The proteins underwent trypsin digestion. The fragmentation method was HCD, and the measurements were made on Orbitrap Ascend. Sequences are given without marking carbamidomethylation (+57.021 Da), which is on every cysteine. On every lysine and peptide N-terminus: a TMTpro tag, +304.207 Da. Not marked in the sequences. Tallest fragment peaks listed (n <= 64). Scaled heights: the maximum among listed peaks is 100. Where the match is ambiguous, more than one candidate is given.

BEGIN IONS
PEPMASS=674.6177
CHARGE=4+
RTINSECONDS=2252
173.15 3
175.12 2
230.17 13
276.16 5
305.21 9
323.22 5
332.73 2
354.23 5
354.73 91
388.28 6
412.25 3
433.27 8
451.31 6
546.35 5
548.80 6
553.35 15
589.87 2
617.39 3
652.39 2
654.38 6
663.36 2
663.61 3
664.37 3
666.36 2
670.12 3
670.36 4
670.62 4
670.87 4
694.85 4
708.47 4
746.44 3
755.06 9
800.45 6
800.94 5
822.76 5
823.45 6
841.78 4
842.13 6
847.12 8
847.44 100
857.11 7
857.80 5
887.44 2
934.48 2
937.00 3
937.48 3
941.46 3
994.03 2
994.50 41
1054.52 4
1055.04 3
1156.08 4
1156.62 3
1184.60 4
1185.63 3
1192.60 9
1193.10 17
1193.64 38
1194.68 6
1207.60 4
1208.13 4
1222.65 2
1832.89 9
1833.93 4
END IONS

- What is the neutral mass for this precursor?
  Neutral mass = 4 × (m/z − 1.00728) = 2694.442 Da.

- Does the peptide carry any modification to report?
  No, nothing to report.

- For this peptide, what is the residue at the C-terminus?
  That is lysine (K).

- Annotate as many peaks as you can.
  y1 +K	451.31
y3 +TR	708.47
y3²⁺	354.73
y4²⁺ +D	412.25
y7²⁺ +GSE	548.80
y9²⁺ +YE	694.85
y14³⁺	755.06
b1 +Q	433.27
b2 +L	546.35
b3 +A	617.39
b4 +E	746.44
b5²⁺ +K	589.87
b6²⁺ +E	654.38
b8²⁺ +YE	800.45
b11²⁺ +GSE	937.00
b12²⁺ +D	994.50
y8-H2O	1207.60
parent-H2O⁴⁺	670.12
parent-NH3⁴⁺	670.36
whole tag	305.21
parent-NH3⁴⁺ isotope	670.62

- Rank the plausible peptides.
  QLAEKEYEGSEDTRK (prob. 99%)